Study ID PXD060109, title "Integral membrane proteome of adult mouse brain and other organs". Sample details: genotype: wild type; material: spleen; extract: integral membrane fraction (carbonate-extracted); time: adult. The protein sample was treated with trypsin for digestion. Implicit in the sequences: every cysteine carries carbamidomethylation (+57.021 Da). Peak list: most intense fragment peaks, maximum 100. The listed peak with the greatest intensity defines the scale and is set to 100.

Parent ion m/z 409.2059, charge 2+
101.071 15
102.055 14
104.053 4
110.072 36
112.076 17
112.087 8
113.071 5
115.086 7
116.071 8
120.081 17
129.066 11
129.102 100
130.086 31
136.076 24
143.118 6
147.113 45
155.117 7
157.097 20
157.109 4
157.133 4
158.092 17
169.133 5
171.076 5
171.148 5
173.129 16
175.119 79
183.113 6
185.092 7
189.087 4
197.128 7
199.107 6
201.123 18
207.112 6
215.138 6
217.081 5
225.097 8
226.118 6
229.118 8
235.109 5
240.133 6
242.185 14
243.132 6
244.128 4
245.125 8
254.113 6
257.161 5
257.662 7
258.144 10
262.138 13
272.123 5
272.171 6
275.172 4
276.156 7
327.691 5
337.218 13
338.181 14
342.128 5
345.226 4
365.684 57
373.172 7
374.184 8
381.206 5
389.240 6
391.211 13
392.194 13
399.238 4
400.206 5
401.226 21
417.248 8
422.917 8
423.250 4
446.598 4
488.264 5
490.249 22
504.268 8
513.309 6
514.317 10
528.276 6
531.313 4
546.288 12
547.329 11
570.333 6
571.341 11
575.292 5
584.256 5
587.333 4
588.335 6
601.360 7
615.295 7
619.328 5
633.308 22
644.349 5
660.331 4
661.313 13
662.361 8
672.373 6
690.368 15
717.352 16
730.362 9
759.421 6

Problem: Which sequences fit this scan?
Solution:
1) GVDELER (85%)

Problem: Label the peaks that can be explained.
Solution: 129.10 [a2], 175.12 [y1], 157.10 [b2], 158.09 [y1-NH3], 102.06 [immonium E], 661.31 [y5], 546.29 [y4], 417.25 [y3], 112.09 [immonium R-NH3], 528.28 [y4-H2O], 254.11 [b3-H2O], 272.12 [b3], 157.11 [y1-H2O], 244.13 [a3], 399.24 [y3-H2O]

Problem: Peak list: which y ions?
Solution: y1, y3, y4 and y5.

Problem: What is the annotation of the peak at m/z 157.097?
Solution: You are looking at b2 at m/z 157.097, which corresponds to the first 2 residues (GV), charge 1+.

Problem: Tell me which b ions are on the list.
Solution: b2 and b3.